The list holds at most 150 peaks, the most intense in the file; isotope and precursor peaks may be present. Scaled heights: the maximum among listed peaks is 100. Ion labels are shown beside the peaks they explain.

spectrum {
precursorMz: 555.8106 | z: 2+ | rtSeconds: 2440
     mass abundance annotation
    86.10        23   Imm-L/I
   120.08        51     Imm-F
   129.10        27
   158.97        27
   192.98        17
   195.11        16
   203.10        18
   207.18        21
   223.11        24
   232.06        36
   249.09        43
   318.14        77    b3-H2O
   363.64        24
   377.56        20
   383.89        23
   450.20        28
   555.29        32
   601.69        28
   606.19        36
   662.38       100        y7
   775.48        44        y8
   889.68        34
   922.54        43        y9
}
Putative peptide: STFISSVKGKG
Probability: 0.90
Elemental formula: C49H83N13O16
Calculated monoisotopic mass: 1109.6081 Da
Mass error: -1.3 ppm
Explained intensity: 43%
Bond coverage: 3 of 10
Order not fixed by the main ion series: S1-T2, S5-G11

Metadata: Sample organism: Salmonella enterica subsp. enterica serovar Typhimurium str. 14028S. Sample conditions: strain: 14028s (NCTC 12023); genotype: wild type; material: whole cell lysate; treatment: growth temperature 20 °C; medium: LB medium. Digestion was done with trypsin. Note that the instrument was Q Exactive.